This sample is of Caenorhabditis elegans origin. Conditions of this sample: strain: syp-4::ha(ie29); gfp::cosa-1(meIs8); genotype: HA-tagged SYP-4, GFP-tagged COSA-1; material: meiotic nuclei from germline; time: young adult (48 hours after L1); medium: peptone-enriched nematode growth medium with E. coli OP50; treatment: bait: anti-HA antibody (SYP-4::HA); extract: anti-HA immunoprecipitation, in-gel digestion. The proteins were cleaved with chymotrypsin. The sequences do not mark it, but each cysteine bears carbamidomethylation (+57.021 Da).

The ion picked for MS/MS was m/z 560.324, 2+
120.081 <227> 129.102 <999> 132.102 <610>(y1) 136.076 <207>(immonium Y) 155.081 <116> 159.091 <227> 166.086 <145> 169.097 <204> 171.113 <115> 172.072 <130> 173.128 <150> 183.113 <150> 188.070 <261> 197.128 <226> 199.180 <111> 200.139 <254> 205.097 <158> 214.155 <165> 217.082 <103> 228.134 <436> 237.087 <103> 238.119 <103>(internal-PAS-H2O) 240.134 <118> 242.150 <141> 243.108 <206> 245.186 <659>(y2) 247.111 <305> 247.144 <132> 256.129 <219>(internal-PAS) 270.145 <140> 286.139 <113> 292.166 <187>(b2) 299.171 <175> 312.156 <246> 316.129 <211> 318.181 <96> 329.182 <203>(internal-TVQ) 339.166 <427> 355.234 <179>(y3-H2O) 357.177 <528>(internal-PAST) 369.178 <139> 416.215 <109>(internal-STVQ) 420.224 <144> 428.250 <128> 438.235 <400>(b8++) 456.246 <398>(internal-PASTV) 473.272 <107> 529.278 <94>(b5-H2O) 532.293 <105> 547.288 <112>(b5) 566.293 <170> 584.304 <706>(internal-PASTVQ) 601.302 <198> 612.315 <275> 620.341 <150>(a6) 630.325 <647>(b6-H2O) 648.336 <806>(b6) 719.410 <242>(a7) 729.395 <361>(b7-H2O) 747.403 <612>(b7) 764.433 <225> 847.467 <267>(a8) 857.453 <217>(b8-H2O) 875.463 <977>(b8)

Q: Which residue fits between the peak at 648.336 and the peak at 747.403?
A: That is a gap of 99.067, so it matches valine (V) (residue mass 99.068).

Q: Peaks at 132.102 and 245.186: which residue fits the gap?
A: Observed 113.084, residue mass 113.084, matched to leucine or isoleucine (L/I).

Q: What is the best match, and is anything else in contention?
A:
- KYPASTVQIL (99%)

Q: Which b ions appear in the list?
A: b2, b5, b6, b7 and b8.

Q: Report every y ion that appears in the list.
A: y1 and y2.

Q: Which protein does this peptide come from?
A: Nucleolar protein 56 (nol-56, Q21276), residues 326 to 335.

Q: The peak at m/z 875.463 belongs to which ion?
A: The peak at m/z 875.463 belongs to b8, i.e. the first 8 residues (KYPASTVQ), charge 1+.